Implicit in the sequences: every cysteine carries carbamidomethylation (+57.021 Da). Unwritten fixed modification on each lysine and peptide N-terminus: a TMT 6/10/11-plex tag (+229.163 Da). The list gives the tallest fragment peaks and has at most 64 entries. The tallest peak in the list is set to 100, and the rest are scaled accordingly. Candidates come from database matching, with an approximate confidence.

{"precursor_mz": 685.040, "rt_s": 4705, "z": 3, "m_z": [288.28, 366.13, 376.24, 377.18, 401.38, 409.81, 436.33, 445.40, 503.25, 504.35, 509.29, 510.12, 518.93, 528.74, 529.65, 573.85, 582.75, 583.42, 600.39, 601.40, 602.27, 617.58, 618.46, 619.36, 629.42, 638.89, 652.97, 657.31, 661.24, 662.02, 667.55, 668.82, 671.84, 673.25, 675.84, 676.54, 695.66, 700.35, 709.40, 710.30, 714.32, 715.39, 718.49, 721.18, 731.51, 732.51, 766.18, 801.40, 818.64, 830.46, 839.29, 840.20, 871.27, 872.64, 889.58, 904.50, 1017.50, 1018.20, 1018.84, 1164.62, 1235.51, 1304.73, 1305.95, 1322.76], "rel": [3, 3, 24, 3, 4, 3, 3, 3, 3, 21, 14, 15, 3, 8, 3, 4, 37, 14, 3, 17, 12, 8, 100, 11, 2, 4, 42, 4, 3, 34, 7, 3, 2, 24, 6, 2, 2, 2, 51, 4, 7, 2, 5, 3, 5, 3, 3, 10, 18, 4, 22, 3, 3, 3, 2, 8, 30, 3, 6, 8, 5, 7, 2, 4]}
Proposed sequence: MIEDGEIFASINQK (confident)
Calculated monoisotopic mass: 2052.0967 Da; Bond coverage: 8 of 13; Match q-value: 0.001; Observed mass: 2052.098 Da
Labelled peaks: 618.46 y3 | 709.40 b11-H2O²⁺ | 652.97 b10-H2O²⁺ | 582.75 b8²⁺ | 662.02 b10²⁺ | 1017.50 b7 | 376.24 y1 | 839.29 b13²⁺ | 504.35 y2 | 818.64 y5 | 601.40 y3-NH3 | 510.12 y7-H2O²⁺ | 509.29 b7²⁺ | 619.36 y3 isotope | 1164.62 b8 | 904.50 b6 | 731.51 y4 | 830.46 b13-H2O²⁺ | 573.85 b8-H2O²⁺ | 1322.76 b10 | 377.18 y1 isotope | 445.40 y6²⁺ | 518.93 y7²⁺ | 732.51 y4 isotope | 872.64 y6-NH3 | 600.39 y3-H2O | 409.81 y5²⁺ | 700.35 b4-H2O | 889.58 y6

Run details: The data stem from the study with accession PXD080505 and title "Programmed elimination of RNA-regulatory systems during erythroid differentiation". The study covers Homo sapiens and Mus musculus. Sorted reticulocytes lysed in urea, reduced/alkylated, chloroform-methanol precipitated, Trypsin/LysC digested, TMT labeled, pooled, basic pH reversed-phase fractionated (12 fractions), nanoLC on Accucore C18, Orbitrap Lumos/Ascend with FAIMS in SPS-MS3 mode. Recorded for this sample: material: sorted blood reticulocytes; method: TMT multiplexed, SPS-MS3 with FAIMS; fraction: BPRP fraction 06. For digestion, trypsin was used. The data were collected using CID fragmentation. Fragment masses are of low resolution, good to about 0.5 m/z.